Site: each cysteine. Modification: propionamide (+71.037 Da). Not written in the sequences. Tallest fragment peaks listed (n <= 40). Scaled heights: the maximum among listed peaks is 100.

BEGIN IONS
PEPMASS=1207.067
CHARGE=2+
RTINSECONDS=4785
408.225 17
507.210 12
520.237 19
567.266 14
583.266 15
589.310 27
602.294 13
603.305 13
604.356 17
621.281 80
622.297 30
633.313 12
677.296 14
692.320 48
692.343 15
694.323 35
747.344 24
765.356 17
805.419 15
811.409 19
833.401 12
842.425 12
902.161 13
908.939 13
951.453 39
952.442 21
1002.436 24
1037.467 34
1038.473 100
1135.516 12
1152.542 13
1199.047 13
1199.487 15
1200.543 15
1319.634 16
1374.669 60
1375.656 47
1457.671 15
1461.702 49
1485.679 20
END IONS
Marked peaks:
y5	520.24
y6 +T	621.28
y7 +A	692.32
y13	1374.67
y14 +S	1461.70
b6	694.32
b7 +A	765.36
b9 +WS	1038.47
b10 +P	1135.52
b7-H2O	747.34
Best match: GSIYCVAWSPCGQLLATGSNDK as its M+1 isotope
Confidence: 0.90
PTMs: only the fixed ones | Theoretical neutral mass: 2411.1250 Da | Share of listed intensity explained: 44% | Backbone bonds with an ion: 8 of 21 | Protein: WD repeat-containing protein 47 (WDR47, O94967) | Observed mass: 2412.119 Da (M+1 peak) | Stretches of unproven order: G1-V6, C11-L15, G18-K22

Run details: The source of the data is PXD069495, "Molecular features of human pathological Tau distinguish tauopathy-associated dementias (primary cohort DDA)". Material from Homo sapiens was analysed. Sample details: material: cerebral cortex; clinical group: Alzheimer disease; extract: sarkosyl-insoluble fraction. Protease used: trypsin. The peptides were measured on timsTOF Pro.